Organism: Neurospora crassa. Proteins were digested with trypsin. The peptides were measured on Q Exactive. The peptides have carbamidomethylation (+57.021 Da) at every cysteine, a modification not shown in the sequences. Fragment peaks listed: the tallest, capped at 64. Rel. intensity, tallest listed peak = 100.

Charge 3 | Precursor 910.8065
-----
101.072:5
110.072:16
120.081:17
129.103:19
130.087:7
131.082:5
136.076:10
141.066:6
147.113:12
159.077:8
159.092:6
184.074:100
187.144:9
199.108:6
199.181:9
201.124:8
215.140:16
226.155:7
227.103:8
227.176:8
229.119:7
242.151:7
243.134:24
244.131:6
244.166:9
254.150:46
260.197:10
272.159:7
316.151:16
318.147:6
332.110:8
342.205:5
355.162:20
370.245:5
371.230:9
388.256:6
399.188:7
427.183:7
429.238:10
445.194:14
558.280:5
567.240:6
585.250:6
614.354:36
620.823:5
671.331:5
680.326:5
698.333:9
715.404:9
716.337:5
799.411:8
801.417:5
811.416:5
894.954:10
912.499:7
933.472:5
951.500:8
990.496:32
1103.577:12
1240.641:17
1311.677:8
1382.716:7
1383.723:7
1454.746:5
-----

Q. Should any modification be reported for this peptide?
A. The answer is no.

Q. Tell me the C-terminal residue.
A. Lysine, K.

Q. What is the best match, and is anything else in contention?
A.
#1 GTLESDLILSTFAAAHLGSMTPEQLK [very high]

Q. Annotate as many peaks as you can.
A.
254.150,b3-H2O
614.354,y5
990.496,y9
243.134,internal-LE
355.162,internal-PEQ
129.103,y1-H2O
120.081,imm(F)
1240.641,y11
215.140,internal-TL
316.151,internal-SDL
110.072,imm(H)
445.194,internal-LESD
147.113,y1
1103.577,y10
894.954,y17^2+
260.197,y2
429.238,internal-SDLI
199.181,internal-LI-CO
715.404,y6
187.144,internal-TL-CO
244.166,a3
698.333,b7-H2O
371.230,y3-NH3
227.176,internal-LI
159.077,b2
951.500,y18^2+
201.124,internal-LS
332.110,internal-ESD
1311.677,y12
227.103,internal-PE
1383.723,y13 isotope
229.119,internal-DL
272.159,b3
1382.716,y13
242.151,internal-QL
130.087,y1-NH3
141.066,b2-H2O
388.256,y3
585.250,b6-H2O
199.108,internal-TP
101.072,imm(Q)
811.416,b8-H2O
131.082,a2
933.472,y8
342.205,internal-DLI
620.823,y11^2+
370.245,y3-H2O